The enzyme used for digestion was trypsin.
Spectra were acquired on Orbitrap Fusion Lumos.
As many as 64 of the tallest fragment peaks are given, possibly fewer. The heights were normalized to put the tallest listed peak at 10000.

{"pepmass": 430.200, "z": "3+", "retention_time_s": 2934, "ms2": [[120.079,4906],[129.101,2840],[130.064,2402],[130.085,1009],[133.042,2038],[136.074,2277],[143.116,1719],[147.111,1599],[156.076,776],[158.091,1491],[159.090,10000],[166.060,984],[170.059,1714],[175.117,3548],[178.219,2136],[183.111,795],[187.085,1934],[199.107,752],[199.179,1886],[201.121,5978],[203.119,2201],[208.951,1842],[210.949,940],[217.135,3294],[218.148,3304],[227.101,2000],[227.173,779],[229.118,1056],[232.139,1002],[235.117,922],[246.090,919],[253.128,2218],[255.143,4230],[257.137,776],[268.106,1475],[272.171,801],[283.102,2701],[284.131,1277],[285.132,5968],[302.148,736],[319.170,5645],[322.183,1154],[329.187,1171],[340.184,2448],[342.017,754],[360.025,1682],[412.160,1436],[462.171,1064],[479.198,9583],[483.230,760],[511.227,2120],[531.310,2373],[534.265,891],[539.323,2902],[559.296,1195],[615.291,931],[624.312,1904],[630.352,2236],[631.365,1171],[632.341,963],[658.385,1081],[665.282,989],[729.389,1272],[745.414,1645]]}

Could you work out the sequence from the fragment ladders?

The neutral mass calculated from the precursor m/z 430.200 and charge 3+ is 1287.578 Da.

Start at 19.018 (water plus a proton) and follow the y series from the C-terminus:
y1 175.117: +156.099 = R
y2 232.139: +57.022 = G
y3 319.170: +87.031 = S
y4 479.198: +160.028 = C(+57.02)
y5 665.282: +186.084 = W
MH+ minus the last y ion: 623.30 = an open gap

b series | from N-terminus | start H+ (1.007):
b2 285.132: +284.125 = maybe F + H; order not shown
b4 511.227: +226.095 = maybe E + P; order not shown
b5 624.312: +113.085 = L/I

Together the steps give {284.125}{226.095}LWC(cam)SGR, with each open stretch written as its mass. Read L as L or I.

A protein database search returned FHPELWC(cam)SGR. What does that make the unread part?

FH weighs 284.127, for the gap of 284.125.
PE weighs 226.095, for the gap of 226.095.
Total: 1287.582 Da calculated, 1287.578 Da from the precursor.

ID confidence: 99%
What each peak is: y_1 +R 175.12, y_2 +G 232.14, y_3 +S 319.17, y_4 +C(cam) 479.20, y_5 +W 665.28, b_2 +FH 285.13, b_4 +PE 511.23, b_5 +L 624.31, y_1-NH3 158.09, y_4-NH3 462.17, a_2 257.14, a_4 483.23, int. PEL 340.18, imm(F) 120.08, imm(C(cam)) 133.04, imm(W) 159.09